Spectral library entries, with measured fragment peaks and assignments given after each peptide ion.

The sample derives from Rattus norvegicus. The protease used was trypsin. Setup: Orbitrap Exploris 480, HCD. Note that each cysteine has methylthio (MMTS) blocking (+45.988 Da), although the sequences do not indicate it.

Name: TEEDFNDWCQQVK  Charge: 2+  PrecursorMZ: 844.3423
(110.07,785)
(120.08,181) imm. F
(129.10,184) y1-H2O
(130.09,104) y1-NH3
(136.08,99)
(138.07,60)
(147.11,229) y1
(175.12,74)
(185.09,68)
(201.12,114)
(203.10,212) a2
(218.15,63)
(221.13,65)
(229.12,104)
(231.10,248) b2
(244.11,136)
(246.18,54) y2
(249.12,65)
(256.13,137)
(257.14,566)
(275.17,90)
(285.13,999)
(346.21,55)
(403.23,283)
(430.19,314)
(448.20,229)
(465.23,55)
(498.27,57)
(502.30,143) y4
(548.26,106)
(576.26,417)
(615.39,79)
(651.29,124) y5
(710.43,57)
(716.43,123)
(786.40,101)
(799.43,85)
(826.43,57)
(835.45,155)
(837.37,113) y6
(902.51,184)
(946.46,67)
(952.41,88) y7
(968.50,68)
(972.49,59)
(986.55,231)
(993.07,81)
(1045.51,85)
(1057.61,82)
(1066.44,171) y8
(1112.65,981)
(1186.62,83)
(1213.51,97) y9
(1223.68,135)
(1240.71,197)
(1285.68,70)
(1305.70,86)
(1318.63,108)
(1328.54,81) y10
(1344.57,77)
(1403.77,643)
(1457.57,99) y11
(1458.60,61)
(1550.84,162)
Confidence: 99%

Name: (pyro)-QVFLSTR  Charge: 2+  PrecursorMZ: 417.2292
(110.07,13)
(120.08,999) imm. F
(127.09,18)
(129.10,27)
(130.09,15)
(136.08,14)
(143.12,10)
(147.11,26)
(155.08,11)
(157.06,13)
(158.09,16) y1-NH3
(175.12,93) y1
(183.11,187) a2
(185.16,11)
(189.09,15) internal ST
(201.12,18) internal LS
(202.08,13)
(211.11,32) b2
(233.16,179) internal FL-CO
(238.64,15) y4(2+)
(244.17,14)
(258.16,24) y2-H2O
(259.14,23) y2-NH3
(261.16,57) internal FL
(276.17,81) y2
(303.17,37) y5-H2O(2+)
(312.18,30) y5(2+)
(315.18,12)
(317.18,15)
(319.17,10)
(327.18,63)
(328.17,13)
(330.18,26) a3
(345.19,39) y3-H2O
(346.17,23) y3-NH3
(358.18,88) b3
(363.20,888) y3
(440.26,14)
(443.27,11)
(448.28,12)
(458.27,42) y4-H2O
(476.28,454) y4
(605.34,18) y5-H2O
(623.35,167) y5
(633.36,32)
(680.37,16)
Confidence: 99%